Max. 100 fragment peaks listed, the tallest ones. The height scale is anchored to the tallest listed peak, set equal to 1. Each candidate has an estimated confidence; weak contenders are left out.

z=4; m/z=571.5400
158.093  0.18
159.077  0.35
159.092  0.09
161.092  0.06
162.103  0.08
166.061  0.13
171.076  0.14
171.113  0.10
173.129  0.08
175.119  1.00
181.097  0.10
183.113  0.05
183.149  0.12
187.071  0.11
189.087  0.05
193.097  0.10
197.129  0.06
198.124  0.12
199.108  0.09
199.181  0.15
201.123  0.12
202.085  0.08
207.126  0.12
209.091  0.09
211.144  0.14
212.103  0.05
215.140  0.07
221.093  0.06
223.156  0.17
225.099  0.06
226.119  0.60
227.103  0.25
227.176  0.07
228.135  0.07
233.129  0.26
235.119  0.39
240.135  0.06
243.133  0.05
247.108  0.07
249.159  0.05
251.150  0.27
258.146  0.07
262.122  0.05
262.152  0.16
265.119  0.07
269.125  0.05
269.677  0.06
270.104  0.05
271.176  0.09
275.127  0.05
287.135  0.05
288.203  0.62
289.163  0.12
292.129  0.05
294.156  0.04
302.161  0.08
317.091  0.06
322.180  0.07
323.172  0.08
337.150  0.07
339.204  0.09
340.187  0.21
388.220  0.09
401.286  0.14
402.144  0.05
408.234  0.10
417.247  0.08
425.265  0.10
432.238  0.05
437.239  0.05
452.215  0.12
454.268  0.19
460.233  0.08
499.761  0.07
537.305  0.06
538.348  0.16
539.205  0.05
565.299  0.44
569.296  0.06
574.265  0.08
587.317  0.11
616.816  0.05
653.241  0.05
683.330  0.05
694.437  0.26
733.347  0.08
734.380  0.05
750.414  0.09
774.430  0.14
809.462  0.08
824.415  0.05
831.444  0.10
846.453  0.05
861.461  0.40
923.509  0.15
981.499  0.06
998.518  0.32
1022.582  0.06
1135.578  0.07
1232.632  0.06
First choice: LPEPQPYPGAPHHSSYVHLR with an M+1 precursor, probability 55% / LPEPQ(deam)PYPGAPHHSSYVHLR, probability 35%
Either deamidation, or the instrument picked a heavier isotope.
Source protein: Collagen alpha-1(XVIII) chain (COL18A1, P39060)
Position in protein: 1543-1562
Neutral mass: 2282.131 Da (M+1 peak)
Labelled peaks, taking the likeliest candidate: y1 175.119, y2 288.203, int(PGA) 226.119, b5 565.299, y7 861.461, y8 998.518, b3 340.187, y1-NH3 158.093, b2 211.144, y6 774.430, int(PEPQ) 452.215, a2 183.149, y3 425.265, y3-NH3 408.234, y2-NH3 271.176, int(PQP) 323.172, int(PGAPH) 460.233, y8++ 499.761, b3-H2O 322.180, y9 1135.578, y10 1232.632, a5 537.305, y8-NH3 981.499, y10++ 616.816, b4 437.239

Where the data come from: The sample was sourced from Homo sapiens. Recorded for this sample: material: urinary exosomes. The peptides come from proteins digested with trypsin. Acquired with HCD fragmentation.